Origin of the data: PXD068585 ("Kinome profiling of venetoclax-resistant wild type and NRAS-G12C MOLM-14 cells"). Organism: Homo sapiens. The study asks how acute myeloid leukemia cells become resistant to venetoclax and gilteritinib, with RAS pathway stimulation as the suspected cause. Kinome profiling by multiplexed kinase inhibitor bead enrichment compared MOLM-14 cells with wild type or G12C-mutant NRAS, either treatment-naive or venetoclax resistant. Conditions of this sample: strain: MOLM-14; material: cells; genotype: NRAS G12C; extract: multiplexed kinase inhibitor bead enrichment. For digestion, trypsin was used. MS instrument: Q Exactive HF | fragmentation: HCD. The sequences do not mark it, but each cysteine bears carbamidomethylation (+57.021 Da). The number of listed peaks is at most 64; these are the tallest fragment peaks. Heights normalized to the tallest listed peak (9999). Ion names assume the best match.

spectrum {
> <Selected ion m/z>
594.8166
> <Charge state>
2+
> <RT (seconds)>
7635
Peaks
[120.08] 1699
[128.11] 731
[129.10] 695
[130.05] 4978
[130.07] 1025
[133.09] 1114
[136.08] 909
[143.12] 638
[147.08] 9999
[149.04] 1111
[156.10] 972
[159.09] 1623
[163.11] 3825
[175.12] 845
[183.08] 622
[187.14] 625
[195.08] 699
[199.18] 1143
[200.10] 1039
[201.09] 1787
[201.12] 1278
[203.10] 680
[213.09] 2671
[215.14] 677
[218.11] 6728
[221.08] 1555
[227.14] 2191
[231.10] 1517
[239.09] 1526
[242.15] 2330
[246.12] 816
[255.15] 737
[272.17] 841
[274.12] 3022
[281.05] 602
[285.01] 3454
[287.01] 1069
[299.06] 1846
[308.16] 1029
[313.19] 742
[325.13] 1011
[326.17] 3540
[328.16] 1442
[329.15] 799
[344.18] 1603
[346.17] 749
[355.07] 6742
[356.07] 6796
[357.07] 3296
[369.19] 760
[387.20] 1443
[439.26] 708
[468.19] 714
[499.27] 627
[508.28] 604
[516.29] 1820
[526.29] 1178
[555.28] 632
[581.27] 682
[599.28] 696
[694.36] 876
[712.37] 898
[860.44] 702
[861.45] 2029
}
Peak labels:
- y1, 147.08
- y2, 218.11
- y1-NH3, 130.05
- b3-H2O, 326.17
- b2-H2O, 213.09
- y2-NH3, 201.09
- immonium W, 159.09
- b3, 344.18
- b2, 231.10
- ISW internal, 387.20
- y3-H2O, 328.16
- b5-H2O, 526.29
- y2-H2O, 200.10
- b6-H2O, 712.37
- y3-NH3, 329.15
- ISW-H2O internal, 369.19
- y3, 346.17
- LQA internal, 313.19
- b4-H2O, 439.26
- a2, 203.10
- WLQA internal, 499.27
Proposed peptide: ETLISWLQAQ, 99%
Precursor mass error: +0.0 ppm
Bond coverage: 5 of 9
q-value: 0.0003
From protein: Exportin-T (XPOT, O43592)
Protein positions: 81-90
Organism: Homo sapiens
Neutral mass: 1187.619 Da
Cleavage: one end was not made by the enzyme
Order taken from the database: E1-T2, I4-L7